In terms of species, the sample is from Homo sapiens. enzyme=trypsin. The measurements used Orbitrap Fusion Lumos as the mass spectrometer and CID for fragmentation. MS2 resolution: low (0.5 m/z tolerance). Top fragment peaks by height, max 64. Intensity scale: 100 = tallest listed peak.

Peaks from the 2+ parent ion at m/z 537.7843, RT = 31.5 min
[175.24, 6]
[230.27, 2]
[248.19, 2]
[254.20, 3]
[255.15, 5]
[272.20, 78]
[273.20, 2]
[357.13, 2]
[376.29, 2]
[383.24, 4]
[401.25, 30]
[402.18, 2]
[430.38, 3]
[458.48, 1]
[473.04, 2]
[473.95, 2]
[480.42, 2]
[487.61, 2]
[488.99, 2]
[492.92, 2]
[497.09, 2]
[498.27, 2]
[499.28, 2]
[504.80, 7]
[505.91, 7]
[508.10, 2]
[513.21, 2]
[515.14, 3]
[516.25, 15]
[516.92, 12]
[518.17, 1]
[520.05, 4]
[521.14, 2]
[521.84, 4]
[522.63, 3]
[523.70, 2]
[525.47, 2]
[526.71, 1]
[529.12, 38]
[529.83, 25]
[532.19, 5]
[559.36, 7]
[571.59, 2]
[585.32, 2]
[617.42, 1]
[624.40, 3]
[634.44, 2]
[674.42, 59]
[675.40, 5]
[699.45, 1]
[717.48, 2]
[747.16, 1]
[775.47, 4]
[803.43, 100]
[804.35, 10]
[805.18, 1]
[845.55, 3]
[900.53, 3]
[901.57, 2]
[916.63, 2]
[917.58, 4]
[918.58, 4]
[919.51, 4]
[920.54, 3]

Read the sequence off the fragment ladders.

The precursor is at m/z 537.7843, its charge is 2+, and its neutral mass is 1073.554 Da.

y-ion ladder, read starting at the C-terminus, from H2O plus a proton (19.018):
y1 175.24: +156.22 = R
y2 272.20: +96.96 = P
y3 401.25: +129.05 = E
y4 516.25: +115.00 = D
Taking the last y ion from MH+ leaves 558.31 = an open gap

The b series goes from the N-terminus, and its starting value is a proton (1.007):
b2 430.38: +429.37 = a gap, perhaps A + E, or L/I + S, or T + V, after taking off the terminal +229.16
b3 559.36: +128.98 = E
b4 674.42: +115.06 = D
b5 803.43: +129.01 = E
b6 900.53: +97.10 = P
Taking water and the last b ion from MH+ leaves 156.02 = R

What the steps support is <429.37>EDEPR; they leave the rest open.

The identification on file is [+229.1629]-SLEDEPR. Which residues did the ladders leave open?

[+229.1629]-SL accounts for the 429.37 gap (calc. 429.279).
Peptide mass: 1073.556 Da (calculated).

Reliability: 98%
Fragment assignments:
- y1, 175.24
- y2, 272.20
- y3, 401.25
- y4, 516.25
- b2, 430.38
- b3, 559.36
- b4, 674.42
- b5, 803.43
- b6, 900.53
- y2-H2O, 254.20
- y2-NH3, 255.15
- y3-H2O, 383.24
- y4-H2O, 498.27
- a5, 775.47
- prec-H2O^2, 529.12
- y3+i, 402.18
- b4+i, 675.40
- b5+i, 804.35
- b6+i, 901.57